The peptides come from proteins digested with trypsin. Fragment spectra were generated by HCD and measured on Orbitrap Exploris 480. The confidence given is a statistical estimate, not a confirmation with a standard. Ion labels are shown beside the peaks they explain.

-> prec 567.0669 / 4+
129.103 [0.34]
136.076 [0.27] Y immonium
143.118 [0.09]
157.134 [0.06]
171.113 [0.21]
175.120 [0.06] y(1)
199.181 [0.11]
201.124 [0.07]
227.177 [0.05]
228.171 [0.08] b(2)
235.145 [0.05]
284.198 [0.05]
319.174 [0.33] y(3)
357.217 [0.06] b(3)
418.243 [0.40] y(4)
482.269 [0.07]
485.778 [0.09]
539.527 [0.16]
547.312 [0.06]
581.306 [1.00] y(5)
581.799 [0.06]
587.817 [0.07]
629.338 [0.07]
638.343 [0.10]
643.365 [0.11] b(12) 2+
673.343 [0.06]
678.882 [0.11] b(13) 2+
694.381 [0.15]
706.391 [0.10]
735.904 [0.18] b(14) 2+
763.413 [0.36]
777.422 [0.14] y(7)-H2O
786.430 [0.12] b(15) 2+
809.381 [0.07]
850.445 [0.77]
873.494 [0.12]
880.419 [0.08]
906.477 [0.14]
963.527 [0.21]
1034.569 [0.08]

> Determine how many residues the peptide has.
21 residues in total.

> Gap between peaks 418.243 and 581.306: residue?
Measured gap 163.063 versus residue mass 163.063: a match to tyrosine (Y).

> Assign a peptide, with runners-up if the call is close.
VKELGGKPFLTDANTLYVGSR (confidence 99%)
Apparently also in the isolation window: VAISGGFVEVR, charge 2, m/z 567.32; its peaks: 171.11 (b(2)), 284.20 (b(3)), 706.39 (y(6)), 763.41 (y(7)), 850.45 (y(8)), 963.53 (y(9)), 1034.57 (y(10))